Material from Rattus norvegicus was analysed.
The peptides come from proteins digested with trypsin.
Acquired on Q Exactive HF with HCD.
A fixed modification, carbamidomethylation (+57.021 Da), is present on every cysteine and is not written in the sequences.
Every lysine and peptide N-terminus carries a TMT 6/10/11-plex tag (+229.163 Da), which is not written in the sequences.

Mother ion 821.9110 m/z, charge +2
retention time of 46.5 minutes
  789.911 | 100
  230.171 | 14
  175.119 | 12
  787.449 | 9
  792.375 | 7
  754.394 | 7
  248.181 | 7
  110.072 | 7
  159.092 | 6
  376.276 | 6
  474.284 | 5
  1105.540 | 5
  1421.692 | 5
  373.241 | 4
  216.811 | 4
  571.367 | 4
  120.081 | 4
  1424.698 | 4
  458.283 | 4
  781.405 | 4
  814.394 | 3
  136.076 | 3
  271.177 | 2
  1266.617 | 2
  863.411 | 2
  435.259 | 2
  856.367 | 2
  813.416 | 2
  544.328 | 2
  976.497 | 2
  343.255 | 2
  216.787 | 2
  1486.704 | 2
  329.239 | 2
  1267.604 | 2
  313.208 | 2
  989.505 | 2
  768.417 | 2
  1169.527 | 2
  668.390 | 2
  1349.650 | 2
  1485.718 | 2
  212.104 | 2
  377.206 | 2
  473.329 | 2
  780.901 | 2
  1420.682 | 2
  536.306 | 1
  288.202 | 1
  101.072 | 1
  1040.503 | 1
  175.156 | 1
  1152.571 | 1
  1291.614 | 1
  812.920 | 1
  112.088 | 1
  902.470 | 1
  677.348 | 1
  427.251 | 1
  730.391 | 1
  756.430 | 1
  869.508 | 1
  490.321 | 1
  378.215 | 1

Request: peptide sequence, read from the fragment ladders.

Taking the precursor at m/z 821.9110 with its charge of 2+, we get a neutral mass of 1641.807 Da.

y series, read from the C-terminus, starting from water plus a proton (19.018):
y1 175.119: +156.101 = R
y2 288.202: +113.083 = L/I
y3 474.284: +186.082 = W
y? 787.449: +313.165 = an unresolved gap
y? 902.470: +115.021 = D
y? 989.505: +87.035 = S
y? 1152.571: +163.066 = Y
y? 1266.617: +114.046 = N
From the final y ion to the whole peptide (MH+): 376.20 = M(+15.99) with the terminal +229.16

b series | from N-terminus | start H+ (1.007):
b1 377.206: +376.199 = M(+15.99) with the terminal +229.16
b? 856.367: +479.161 = an unresolved gap
b? 1040.503: +184.136 = a gap that may be A + L/I (this step gives no order)
b? 1169.527: +129.024 = E
Gap from the last b ion to MH+ - H2O: 455.28 = an unresolved gap

Together the steps give M[Oxidation]NYSD{184.136}EWLR, with each open stretch written as its mass. Mass does not tell L from I, so L stands for either.

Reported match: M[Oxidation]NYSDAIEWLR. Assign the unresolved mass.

- AI: calculated 184.121, observed 184.136
The whole peptide comes to 1641.802 Da, against 1641.807 measured.

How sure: 99%
Assignments: immonium R-17 at 112.088 | immonium Y at 136.076 | immonium W at 159.092 | y1 at 175.119 | intact tag at 230.171 | y2-17 at 271.177 | y2 at 288.202 | b1 at 377.206 | b2-64 at 427.251 | y3 at 474.284 | b4-64 at 677.348 | y6 at 787.449 | p-64^2 at 789.911 | b5-64 at 792.375 | b5 at 856.367 | b6-64 at 863.411 | y7 at 902.470 | b7-64 at 976.497 | y8 at 989.505 | b7 at 1040.503 | b8-64 at 1105.540 | y9 at 1152.571 | b8 at 1169.527 | y10 at 1266.617 | b9-64 at 1291.614